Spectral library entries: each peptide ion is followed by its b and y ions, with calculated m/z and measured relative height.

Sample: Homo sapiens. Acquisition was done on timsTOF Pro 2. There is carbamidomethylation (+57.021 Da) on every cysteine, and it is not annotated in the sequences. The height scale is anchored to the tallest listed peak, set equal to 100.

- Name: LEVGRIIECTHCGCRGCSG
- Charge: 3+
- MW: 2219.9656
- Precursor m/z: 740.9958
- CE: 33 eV
MZ | Int. | label
243.1339 | 64 | b2+
455.7715 | 51 | b8++
457.1573 | 100 | y8++
525.6868 | 99 | y9++
555.3250 | 15 | b5+
576.2106 | 68 | y10++
654.8401 | 46 | b11++
656.2259 | 40 | y11++
668.4090 | 55 | b6+
696.2552 | 50 | y6+
720.7472 | 75 | y12++
734.8554 | 95 | b12++
753.2767 | 13 | y7+
781.4930 | 39 | b7+
910.5356 | 28 | b8+
913.3073 | 50 | y8+
940.3926 | 55 | y16++
989.9268 | 64 | y17++
1029.9581 | 38 | b17++
1050.3662 | 42 | y9+
1054.4481 | 38 | y18++
1070.5663 | 71 | b9+
1151.4139 | 42 | y10+
1171.6140 | 43 | b10+
1308.6729 | 44 | b11+

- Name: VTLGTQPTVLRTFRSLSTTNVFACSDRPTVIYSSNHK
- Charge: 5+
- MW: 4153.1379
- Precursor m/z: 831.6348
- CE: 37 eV
MZ | Int. | label
201.1234 | 88 | b2+
368.1747 | 32 | y6++
485.2467 | 50 | y4+
572.2787 | 28 | y5+
573.3011 | 39 | y10++
600.3351 | 32 | b6+
651.3517 | 50 | y11++
697.3879 | 21 | b7+
708.8651 | 32 | y12++
735.3420 | 29 | y6+
752.3812 | 28 | y13++
832.3965 | 43 | y14++
867.9150 | 100 | y15++
941.4492 | 72 | y16++
947.4945 | 54 | y8+
990.9835 | 4 | y17++
1048.0049 | 32 | y18++
1048.5422 | 62 | y9+
1087.6000 | 33 | b20++
1137.1343 | 51 | b21++
1246.1870 | 22 | b23++

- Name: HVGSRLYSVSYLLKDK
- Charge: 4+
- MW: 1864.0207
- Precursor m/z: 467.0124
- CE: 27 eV
MZ | Int. | label
262.1397 | 27 | y2+
390.2347 | 59 | y3+
390.2367 | 24 | y6++
407.2219 | 43 | b7++
450.7379 | 36 | b8++
500.2722 | 8 | b9++
503.3188 | 60 | y4+
543.7881 | 100 | b10++
616.4028 | 26 | y5+
625.3198 | 24 | b11++
738.4039 | 13 | b13++
779.4662 | 17 | y6+
813.4366 | 18 | b7+
859.9648 | 22 | b15++
866.4982 | 20 | y7+
900.4686 | 21 | b8+
999.5370 | 27 | b9+
1086.5691 | 9 | b10+

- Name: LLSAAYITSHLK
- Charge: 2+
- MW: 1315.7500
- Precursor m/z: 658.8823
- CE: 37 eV
MZ | Int. | label
227.1754 | 50 | b2+
314.2074 | 61 | b3+
385.2445 | 8 | b4+
397.2558 | 29 | y3+
456.2816 | 42 | b5+
585.3355 | 44 | y5+
619.3450 | 34 | b6+
698.4196 | 67 | y6+
861.4829 | 58 | y7+
932.5200 | 34 | y8+
1003.5571 | 39 | y9+
1090.5891 | 100 | y10+
1170.6517 | 42 | b11+

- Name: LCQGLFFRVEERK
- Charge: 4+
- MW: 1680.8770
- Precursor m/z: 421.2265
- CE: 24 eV
MZ | Int. | label
402.1806 | 14 | b3+
408.7379 | 15 | y6++
432.2565 | 18 | y3+
459.2020 | 35 | b4+
482.2722 | 29 | y7++
555.8063 | 100 | y8++
561.2991 | 12 | y4+
561.2999 | 13 | b9++
572.2861 | 18 | b5+
612.3484 | 20 | y9++
640.8591 | 48 | y10++
660.3675 | 14 | y5+
704.8884 | 25 | y11++

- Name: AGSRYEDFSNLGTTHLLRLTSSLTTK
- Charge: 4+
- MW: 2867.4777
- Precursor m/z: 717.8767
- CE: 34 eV
MZ | Int. | label
248.1605 | 27 | y2+
349.2082 | 66 | y3+
372.1990 | 47 | b4+
390.1696 | 56 | b7++
463.7038 | 54 | b8++
503.7982 | 56 | y9++
507.2198 | 70 | b9++
535.2623 | 33 | b5+
560.3402 | 55 | y10++
564.2413 | 100 | b10++
616.8823 | 75 | y11++
620.7833 | 100 | b11++
636.3563 | 49 | y6+
649.2940 | 68 | b12++
664.3049 | 36 | b6+
685.4117 | 69 | y12++
699.8179 | 56 | b13++
735.9355 | 50 | y13++
737.4039 | 44 | y7+
779.3318 | 78 | b7+
786.4594 | 56 | y14++
814.9702 | 83 | y15++
850.4880 | 52 | y8+
871.5121 | 44 | y16++
875.4132 | 24 | b16++
926.4003 | 64 | b8+
928.5336 | 63 | y17++
931.9552 | 20 | b17++
972.0496 | 49 | y18++
1006.5891 | 40 | y9+
1013.4323 | 51 | b9+
1119.6732 | 21 | y10+
1127.4752 | 52 | b10+
1232.7573 | 20 | y11+
1240.5593 | 26 | b11+
1297.5808 | 5 | b12+
1470.8639 | 28 | y13+

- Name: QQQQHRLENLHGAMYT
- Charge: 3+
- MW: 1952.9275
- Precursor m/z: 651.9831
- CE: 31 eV
MZ | Int. | label
283.1288 | 71 | y2+
414.1693 | 38 | y3+
513.2416 | 35 | b4+
524.7678 | 57 | b8++
542.2279 | 49 | y5+
581.7892 | 65 | b9++
638.3312 | 43 | b10++
652.8244 | 40 | y11++
679.2868 | 60 | y6+
706.8607 | 24 | b11++
721.3539 | 27 | y12++
735.3715 | 85 | b12++
770.8900 | 70 | b13++
792.3709 | 15 | y7+
836.4103 | 100 | b14++
849.4125 | 51 | y14++
906.4138 | 23 | y8+
913.4418 | 47 | y15++
917.9419 | 54 | b15++
919.4857 | 31 | b7+
1275.6553 | 38 | b10+

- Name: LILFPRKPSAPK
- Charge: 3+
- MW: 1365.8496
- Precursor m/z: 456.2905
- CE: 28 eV
MZ | Int. | label
227.1754 | 10 | b2+
244.1656 | 23 | y2+
250.1474 | 16 | y5++
314.1949 | 5 | y6++
315.2027 | 6 | y3+
340.2595 | 3 | b3+
402.2347 | 7 | y4+
440.7718 | 30 | y8++
499.2875 | 10 | y5+
514.3060 | 80 | y9++
562.3530 | 4 | b10++
570.8480 | 100 | y10++
627.3824 | 12 | y6+
627.3901 | 52 | y11++
740.4818 | 7 | b6+
783.4835 | 16 | y7+
868.5767 | 5 | b7+
880.5363 | 66 | y8+
965.6295 | 9 | b8+
1027.6047 | 8 | y9+
1140.6888 | 5 | y10+

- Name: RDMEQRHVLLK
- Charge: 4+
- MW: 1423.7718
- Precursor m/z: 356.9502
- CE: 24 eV
MZ | Int. | label
272.1353 | 62 | b2+
403.1758 | 47 | b3+
408.6927 | 100 | b6++
477.2221 | 60 | b7++
526.7563 | 97 | b8++
532.2184 | 97 | b4+
583.2984 | 76 | b9++
660.2770 | 60 | b5+
816.3781 | 64 | b6+

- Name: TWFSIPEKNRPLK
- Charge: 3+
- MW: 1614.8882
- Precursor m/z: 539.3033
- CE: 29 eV
MZ | Int. | label
288.1343 | 16 | b2+
378.2480 | 35 | y6++
435.2027 | 17 | b3+
491.2956 | 69 | y8++
522.2347 | 11 | b4+
547.8376 | 38 | y9++
591.3537 | 66 | y10++
627.3937 | 24 | y5+
635.3188 | 23 | b5+
664.8879 | 100 | y11++
735.3986 | 33 | b12++
755.4886 | 40 | y6+
757.9276 | 21 | y12++
861.4141 | 10 | b7+
884.5312 | 21 | y7+
981.5840 | 15 | y8+
1181.7001 | 19 | y10+

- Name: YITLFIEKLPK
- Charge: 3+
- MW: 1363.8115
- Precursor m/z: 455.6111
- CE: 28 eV
MZ | Int. | label
244.1656 | 65 | y2+
437.7735 | 100 | y7++
614.3872 | 50 | y5+
727.4713 | 74 | y6+
874.5397 | 94 | y7+
987.6237 | 27 | y8+